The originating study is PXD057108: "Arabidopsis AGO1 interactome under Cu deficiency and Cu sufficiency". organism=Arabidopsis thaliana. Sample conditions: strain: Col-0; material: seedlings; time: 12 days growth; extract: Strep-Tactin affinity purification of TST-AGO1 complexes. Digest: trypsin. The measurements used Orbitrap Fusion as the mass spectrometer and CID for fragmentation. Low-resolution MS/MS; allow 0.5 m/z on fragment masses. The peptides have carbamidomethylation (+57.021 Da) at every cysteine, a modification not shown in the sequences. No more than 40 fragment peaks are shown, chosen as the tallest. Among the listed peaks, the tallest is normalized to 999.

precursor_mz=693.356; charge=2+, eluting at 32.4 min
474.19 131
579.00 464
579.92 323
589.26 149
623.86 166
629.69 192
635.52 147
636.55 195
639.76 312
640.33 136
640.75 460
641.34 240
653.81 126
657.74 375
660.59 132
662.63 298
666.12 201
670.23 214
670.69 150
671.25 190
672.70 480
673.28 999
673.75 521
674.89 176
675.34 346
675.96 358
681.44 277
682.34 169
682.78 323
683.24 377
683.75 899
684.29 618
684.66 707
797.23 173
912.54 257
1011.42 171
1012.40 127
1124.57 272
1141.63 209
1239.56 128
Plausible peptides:
* SGNRAPVDDVIDK, 0.99
Modifications: none
Formula: C57H96N18O22
Monoisotopic mass: 1384.6947 Da
Share of listed intensity explained: 17%
Bonds covered: 5 of 12
Neutral mass: 1384.697 Da
Interpreted peaks:
- 474.19: y4
- 589.26: y5
- 684.29: precursor-H2O++
- 797.23: b8
- 912.54: b9
- 1011.42: b10
- 1012.40: b10 isotope
- 1124.57: b11
- 1239.56: b12